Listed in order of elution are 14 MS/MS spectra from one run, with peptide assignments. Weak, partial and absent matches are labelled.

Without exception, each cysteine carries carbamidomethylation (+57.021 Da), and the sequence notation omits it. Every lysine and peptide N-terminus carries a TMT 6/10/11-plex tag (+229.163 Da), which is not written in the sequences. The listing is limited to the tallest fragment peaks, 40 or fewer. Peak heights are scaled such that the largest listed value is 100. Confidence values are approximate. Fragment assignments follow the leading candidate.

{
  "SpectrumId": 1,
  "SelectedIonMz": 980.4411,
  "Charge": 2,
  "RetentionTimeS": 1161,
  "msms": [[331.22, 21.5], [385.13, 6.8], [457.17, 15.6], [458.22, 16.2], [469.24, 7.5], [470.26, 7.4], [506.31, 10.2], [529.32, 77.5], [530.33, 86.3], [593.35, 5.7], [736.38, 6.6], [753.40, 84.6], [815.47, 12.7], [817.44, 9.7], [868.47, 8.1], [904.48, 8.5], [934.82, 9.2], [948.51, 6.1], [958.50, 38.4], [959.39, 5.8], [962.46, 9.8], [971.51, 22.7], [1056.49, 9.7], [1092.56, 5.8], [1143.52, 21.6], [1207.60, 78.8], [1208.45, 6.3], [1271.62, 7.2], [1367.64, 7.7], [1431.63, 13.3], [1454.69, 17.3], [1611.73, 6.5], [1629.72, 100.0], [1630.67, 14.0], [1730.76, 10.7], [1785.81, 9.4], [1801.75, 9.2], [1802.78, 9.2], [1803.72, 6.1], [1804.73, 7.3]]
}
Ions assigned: 331.22 b1 | 506.31 y4 | 529.32 b3 | 593.35 y5 | 736.38 y6-NH3 | 753.40 y6 | 815.47 y14 2+ | 817.44 b5 | 868.47 y7 | 904.48 b6 | 971.51 prec-H2O 2+ | 1056.49 y9 | 1092.56 b8 | 1143.52 y10 | 1207.60 b9 | 1208.45 b9 isotope | 1271.62 y11 | 1367.64 b10 | 1431.63 y12 | 1454.69 b11 | 1611.73 y14-H2O | 1629.72 y14 | 1630.67 y14 isotope | 1785.81 b14
ID: TPTCQSSTDCSPYAR
Certainty: very high
Next best: nothing close

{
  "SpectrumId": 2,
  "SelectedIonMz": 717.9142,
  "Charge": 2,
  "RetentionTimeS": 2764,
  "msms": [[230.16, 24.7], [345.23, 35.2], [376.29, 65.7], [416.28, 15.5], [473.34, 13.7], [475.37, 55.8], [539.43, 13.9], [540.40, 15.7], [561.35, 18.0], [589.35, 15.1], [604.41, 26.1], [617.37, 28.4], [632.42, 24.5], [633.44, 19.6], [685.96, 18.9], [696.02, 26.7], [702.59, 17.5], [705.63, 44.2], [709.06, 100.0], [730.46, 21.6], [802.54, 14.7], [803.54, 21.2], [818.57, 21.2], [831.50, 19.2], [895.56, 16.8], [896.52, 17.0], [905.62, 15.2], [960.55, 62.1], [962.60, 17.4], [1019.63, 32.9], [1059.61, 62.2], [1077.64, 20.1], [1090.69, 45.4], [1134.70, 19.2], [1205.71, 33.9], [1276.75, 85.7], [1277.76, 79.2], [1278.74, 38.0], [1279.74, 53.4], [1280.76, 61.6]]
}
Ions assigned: 345.23 b1 | 376.29 y1 | 416.28 b2 | 473.34 b3 | 475.37 y2 | 589.35 a5 | 604.41 y3 | 617.37 b5 | 705.63 y4 | 709.06 prec-H2O 2+ | 730.46 b6 | 803.54 a7 | 818.57 y5 | 831.50 b7 | 905.62 y6 | 960.55 b8 | 962.60 y7 | 1019.63 y8 | 1059.61 b9 | 1090.69 y9
ID: DAGGSLTEVK
Certainty: very high
Next best: nothing close

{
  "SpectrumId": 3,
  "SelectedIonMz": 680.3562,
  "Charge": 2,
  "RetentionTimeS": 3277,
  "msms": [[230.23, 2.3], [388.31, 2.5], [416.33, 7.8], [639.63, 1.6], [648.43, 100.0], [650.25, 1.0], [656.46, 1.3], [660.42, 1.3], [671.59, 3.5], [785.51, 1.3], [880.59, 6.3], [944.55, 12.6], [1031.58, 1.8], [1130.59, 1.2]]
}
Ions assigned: 388.31 a1 | 416.33 b1 | 671.59 prec-H2O 2+ | 944.55 y9 | 1031.58 b7
ID: WPNSVM(+15.99)APGR
Certainty: low
Next best: nothing close

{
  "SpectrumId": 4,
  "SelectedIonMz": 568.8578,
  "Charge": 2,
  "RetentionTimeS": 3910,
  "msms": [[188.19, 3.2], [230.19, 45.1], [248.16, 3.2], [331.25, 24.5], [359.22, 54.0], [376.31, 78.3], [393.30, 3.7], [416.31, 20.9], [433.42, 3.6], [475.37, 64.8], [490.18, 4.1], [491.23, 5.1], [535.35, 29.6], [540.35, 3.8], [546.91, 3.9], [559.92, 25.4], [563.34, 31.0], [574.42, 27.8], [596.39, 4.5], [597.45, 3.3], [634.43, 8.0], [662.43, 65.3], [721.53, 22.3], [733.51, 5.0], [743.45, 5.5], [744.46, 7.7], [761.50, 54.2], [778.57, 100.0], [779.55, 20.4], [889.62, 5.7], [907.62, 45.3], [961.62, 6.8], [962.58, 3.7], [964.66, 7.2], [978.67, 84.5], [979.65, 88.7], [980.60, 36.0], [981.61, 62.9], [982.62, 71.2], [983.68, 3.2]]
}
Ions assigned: no assignments
ID: no confident match

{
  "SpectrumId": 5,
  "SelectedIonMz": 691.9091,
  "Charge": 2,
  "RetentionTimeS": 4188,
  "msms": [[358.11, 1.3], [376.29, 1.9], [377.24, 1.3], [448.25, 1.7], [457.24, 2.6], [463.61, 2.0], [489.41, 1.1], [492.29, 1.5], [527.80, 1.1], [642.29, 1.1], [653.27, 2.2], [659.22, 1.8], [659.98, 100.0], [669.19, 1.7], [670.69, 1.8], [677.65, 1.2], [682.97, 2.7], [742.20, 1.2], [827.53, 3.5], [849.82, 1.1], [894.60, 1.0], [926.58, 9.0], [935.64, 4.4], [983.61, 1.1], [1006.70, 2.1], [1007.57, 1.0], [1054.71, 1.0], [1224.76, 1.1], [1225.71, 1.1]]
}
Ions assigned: 376.29 y1 | 489.41 y2 | 682.97 prec-H2O 2+ | 935.64 y6 | 1006.70 y7
ID: M(+15.99)APSYVLK
Certainty: high
Next best: nothing close

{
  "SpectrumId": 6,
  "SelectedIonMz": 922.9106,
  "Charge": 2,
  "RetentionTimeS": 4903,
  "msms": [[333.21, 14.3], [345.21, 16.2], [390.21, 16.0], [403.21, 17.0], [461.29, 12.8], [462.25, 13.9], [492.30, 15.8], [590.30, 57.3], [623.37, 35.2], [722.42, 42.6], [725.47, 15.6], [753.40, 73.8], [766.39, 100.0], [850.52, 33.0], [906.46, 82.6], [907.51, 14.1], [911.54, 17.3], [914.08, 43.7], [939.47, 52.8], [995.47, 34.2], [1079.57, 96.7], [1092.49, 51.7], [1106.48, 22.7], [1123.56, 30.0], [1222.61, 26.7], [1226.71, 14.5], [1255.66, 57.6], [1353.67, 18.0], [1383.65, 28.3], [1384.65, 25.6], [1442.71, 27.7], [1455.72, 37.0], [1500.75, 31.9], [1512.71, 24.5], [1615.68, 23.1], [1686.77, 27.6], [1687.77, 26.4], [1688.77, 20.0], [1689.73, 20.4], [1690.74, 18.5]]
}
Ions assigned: 333.21 y3 | 390.21 b1 | 461.29 b2 | 462.25 y4 | 590.30 b3 | 722.42 y6 | 725.47 a4 | 753.40 b4 | 906.46 y8 | 907.51 y8 isotope | 911.54 a5 | 914.08 prec-H2O 2+ | 939.47 b5 | 1092.49 y9 | 1123.56 b7 | 1226.71 a8 | 1255.66 y10 | 1383.65 b9 | 1384.65 y11 | 1455.72 y12 | 1512.71 b10
ID: CAEYWPSMEEGTR
Certainty: very high
Next best: nothing close

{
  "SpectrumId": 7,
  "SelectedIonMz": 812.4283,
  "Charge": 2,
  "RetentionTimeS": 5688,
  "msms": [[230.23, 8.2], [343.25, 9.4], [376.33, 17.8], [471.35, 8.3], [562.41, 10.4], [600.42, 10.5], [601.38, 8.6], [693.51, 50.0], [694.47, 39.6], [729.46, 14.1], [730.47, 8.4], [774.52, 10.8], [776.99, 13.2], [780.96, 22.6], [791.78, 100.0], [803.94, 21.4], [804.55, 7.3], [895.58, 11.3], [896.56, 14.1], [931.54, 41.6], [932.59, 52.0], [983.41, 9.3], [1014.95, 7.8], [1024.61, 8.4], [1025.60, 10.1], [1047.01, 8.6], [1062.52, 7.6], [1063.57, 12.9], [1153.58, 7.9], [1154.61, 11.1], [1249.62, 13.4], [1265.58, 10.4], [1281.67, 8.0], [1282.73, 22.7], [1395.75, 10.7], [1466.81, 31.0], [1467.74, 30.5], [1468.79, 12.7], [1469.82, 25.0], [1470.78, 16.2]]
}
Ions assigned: 343.25 b1 | 376.33 y1 | 471.35 b2 | 562.41 y2 | 600.42 b3 | 693.51 y3 | 729.46 b4 | 730.47 b4 isotope | 895.58 y5 | 931.54 b6 | 1024.61 y6 | 1062.52 b7 | 1153.58 y7 | 1281.67 y8
ID: IQEESDMWK
Certainty: very high
Next best: nothing close

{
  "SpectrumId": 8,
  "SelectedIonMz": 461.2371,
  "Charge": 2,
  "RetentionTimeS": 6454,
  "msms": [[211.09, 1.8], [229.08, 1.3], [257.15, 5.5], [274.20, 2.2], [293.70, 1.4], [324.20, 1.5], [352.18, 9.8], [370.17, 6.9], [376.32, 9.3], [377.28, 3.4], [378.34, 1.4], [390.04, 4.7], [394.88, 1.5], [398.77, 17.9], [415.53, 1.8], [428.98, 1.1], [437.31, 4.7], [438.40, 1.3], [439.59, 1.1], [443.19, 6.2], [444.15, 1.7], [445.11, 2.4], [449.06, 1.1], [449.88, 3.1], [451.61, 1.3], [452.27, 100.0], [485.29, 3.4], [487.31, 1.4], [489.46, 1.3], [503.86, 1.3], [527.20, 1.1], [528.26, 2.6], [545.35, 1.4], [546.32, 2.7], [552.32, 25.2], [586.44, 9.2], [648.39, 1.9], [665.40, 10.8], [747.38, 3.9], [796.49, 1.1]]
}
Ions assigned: no assignments
ID: unknown

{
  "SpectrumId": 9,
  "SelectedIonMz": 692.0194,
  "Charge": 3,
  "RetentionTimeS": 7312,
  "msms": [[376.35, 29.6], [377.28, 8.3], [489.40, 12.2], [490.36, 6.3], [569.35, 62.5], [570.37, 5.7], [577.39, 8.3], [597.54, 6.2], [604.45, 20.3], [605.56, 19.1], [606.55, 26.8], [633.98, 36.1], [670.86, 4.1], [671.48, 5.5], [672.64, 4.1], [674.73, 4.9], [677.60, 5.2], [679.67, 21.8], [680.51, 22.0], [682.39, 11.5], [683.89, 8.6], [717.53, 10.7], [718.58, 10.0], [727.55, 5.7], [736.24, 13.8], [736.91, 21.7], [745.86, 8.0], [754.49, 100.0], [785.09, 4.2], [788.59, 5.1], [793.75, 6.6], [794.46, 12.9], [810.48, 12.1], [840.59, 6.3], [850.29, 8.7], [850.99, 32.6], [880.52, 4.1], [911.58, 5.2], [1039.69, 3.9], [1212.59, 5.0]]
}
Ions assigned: 376.35 y1 | 377.28 y1 isotope | 489.40 y2 | 604.45 y3 | 679.67 b11 2+ | 717.53 y4 | 736.24 b12 2+ | 850.29 b14 2+ | 880.52 b6
ID: SM(+15.99)GETESGDAFLDLK
Certainty: high
Next best: nothing close

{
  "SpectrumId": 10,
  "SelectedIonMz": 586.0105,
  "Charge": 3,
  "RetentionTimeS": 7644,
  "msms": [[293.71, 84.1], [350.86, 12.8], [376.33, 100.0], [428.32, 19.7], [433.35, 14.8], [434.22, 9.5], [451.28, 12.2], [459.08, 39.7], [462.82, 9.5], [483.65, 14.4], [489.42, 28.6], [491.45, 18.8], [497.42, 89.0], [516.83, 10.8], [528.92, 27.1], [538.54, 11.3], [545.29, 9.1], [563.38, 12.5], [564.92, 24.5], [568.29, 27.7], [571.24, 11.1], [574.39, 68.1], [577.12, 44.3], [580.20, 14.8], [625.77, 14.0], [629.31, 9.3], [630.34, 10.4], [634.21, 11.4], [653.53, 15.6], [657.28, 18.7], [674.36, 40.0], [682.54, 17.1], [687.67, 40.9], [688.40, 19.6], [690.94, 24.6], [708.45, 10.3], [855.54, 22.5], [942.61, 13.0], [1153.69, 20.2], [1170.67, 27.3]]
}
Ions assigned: 293.71 y3 2+ | 350.86 y4 2+ | 376.33 y1 | 428.32 b7 2+ | 451.28 y7 2+ | 462.82 b8-H2O 2+ | 489.42 y2 | 491.45 b9-H2O 2+ | 497.42 b3 | 528.92 b10 2+ | 577.12 b11-H2O 2+ | 580.20 prec-H2O 3+ | 630.34 y11 2+ | 682.54 y4-H2O | 690.94 b13 2+ | 708.45 b6 | 855.54 b7 | 942.61 b8 | 1170.67 b11
ID: GPLPGGFSGGNPLK
Certainty: very high
Next best: nothing close

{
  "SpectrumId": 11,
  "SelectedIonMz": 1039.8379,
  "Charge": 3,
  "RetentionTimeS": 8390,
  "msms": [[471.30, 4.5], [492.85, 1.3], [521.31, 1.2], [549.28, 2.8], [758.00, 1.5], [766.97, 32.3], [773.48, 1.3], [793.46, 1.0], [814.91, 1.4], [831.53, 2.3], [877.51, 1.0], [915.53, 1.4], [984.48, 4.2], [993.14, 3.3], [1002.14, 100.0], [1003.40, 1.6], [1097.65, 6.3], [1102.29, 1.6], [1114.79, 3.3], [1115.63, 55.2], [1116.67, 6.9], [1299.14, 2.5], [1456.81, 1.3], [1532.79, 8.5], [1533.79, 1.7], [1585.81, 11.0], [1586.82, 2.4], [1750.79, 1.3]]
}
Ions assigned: 521.31 y5 | 766.97 y15 2+ | 773.48 b5 | 831.53 y16 2+ | 877.51 y8 | 915.53 b7 | 984.48 b8-H2O | 993.14 y19-H2O 2+ | 1002.14 y19 2+ | 1097.65 b9-H2O | 1115.63 b9 | 1116.67 b9 isotope | 1299.14 b23 2+ | 1456.81 b12 | 1532.79 y15 | 1533.79 y15 isotope | 1585.81 b13 | 1586.82 b13 isotope
ID: GQDQDAASIPPFEPPGPGSYENLSTGTR
Certainty: high
Next best: nothing close

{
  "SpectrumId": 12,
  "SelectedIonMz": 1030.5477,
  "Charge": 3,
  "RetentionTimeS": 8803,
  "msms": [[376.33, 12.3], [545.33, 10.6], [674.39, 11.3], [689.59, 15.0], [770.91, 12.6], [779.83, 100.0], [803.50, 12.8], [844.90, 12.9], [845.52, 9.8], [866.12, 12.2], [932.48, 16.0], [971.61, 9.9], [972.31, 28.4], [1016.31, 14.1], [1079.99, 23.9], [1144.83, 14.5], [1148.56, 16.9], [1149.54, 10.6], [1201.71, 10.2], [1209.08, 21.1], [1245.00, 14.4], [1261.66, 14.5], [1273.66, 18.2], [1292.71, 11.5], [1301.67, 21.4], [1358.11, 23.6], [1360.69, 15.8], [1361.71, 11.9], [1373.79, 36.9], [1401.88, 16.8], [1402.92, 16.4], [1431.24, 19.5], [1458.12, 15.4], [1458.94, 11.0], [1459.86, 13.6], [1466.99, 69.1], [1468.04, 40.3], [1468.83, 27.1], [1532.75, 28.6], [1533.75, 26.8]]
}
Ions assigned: 376.33 y1 | 545.33 b3 | 674.39 b4 | 689.59 y4 | 779.83 y12 2+ | 803.50 b5 | 844.90 b13 2+ | 932.48 b6 | 971.61 y16 2+ | 1079.99 y18 2+ | 1148.56 b8 | 1149.54 b8 isotope | 1209.08 y20 2+ | 1245.00 b21 2+ | 1261.66 b9 | 1273.66 y21 2+ | 1358.11 b23 2+ | 1360.69 b10 | 1361.71 b10 isotope | 1401.88 y11 | 1402.92 y11 isotope | 1532.75 b12 | 1533.75 b12 isotope
ID: DAEEEESELVGDRPTTLNSVSLLK
Certainty: very high
Next best: nothing close

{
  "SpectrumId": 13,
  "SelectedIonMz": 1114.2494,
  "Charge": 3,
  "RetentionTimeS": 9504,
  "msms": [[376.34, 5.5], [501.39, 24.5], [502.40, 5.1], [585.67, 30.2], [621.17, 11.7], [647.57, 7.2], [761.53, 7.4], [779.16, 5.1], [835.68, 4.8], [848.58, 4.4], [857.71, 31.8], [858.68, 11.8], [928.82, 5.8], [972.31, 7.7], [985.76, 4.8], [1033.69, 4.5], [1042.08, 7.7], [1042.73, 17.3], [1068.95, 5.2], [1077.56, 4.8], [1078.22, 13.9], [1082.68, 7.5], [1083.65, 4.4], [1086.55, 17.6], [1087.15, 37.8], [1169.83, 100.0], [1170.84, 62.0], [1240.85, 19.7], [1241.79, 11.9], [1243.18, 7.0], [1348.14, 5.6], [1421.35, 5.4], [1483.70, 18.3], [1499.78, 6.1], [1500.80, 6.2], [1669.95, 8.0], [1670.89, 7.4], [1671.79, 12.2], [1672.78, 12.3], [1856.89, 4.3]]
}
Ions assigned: 376.34 y1 | 501.39 b3 | 502.40 b3 isotope | 585.67 y9 2+ or b9 2+ | 621.17 y10 2+ | 647.57 y4 | 761.53 b5 | 779.16 b13 2+ | 835.68 b14 2+ | 848.58 b6 | 857.71 y6 | 858.68 y6 isotope | 928.82 b16 2+ | 972.31 b17 2+ | 1042.08 b19-H2O 2+ | 1082.68 b8 | 1083.65 b8 isotope | 1086.55 b20 2+ or y20 2+ | 1169.83 y9 | 1170.84 y9 isotope | 1240.85 y10 | 1241.79 y10 isotope | 1483.70 b28 2+ | 1499.78 b12 | 1500.80 b12 isotope | 1669.95 b14 | 1670.89 b14 isotope
ID: SALPYSSFSSDQGLGESSAAPSQPITAVK
Certainty: very high
Next best: nothing close

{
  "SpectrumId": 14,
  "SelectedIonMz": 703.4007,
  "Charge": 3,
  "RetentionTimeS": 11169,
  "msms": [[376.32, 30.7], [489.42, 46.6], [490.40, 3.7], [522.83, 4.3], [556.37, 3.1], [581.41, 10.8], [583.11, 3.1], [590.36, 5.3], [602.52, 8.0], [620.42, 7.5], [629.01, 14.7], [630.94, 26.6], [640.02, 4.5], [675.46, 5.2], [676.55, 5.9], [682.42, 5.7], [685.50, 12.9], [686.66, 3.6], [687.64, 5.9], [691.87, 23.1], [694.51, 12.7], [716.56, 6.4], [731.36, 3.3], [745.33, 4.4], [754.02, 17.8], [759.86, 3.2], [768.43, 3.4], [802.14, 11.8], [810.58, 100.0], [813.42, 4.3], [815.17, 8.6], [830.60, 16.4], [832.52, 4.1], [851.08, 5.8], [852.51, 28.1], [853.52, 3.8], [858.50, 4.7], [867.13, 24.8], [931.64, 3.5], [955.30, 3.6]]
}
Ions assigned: 376.32 y1 | 489.42 y2 | 581.41 b9-H2O 2+ | 590.36 b9 2+ | 602.52 y3 | 629.01 y9 2+ | 630.94 b10-H2O 2+ | 640.02 b10 2+ | 716.56 y4 | 754.02 b12 2+ | 830.60 y5 | 852.51 b6 | 853.52 b6 isotope
ID: M(+15.99)LGSAFPETVNNLLK
Certainty: very high
Next best: nothing close

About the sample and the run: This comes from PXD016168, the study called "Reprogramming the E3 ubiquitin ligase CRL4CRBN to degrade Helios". The specimen is from Homo sapiens. Experimental condition: run type: fraction series; strain: Jurkat; material: cells; health: T-cell acute lymphoblastic leukemia cell line; time: 4 hours; tmt channels: vehicle (DMSO) x3, ALV1 1 µM, ALV2 1 µM; fraction: 15. Cleaved with trypsin. Instrument and fragmentation method: Orbitrap Fusion Lumos, CID. Expect fragment mass errors of up to 0.5 m/z.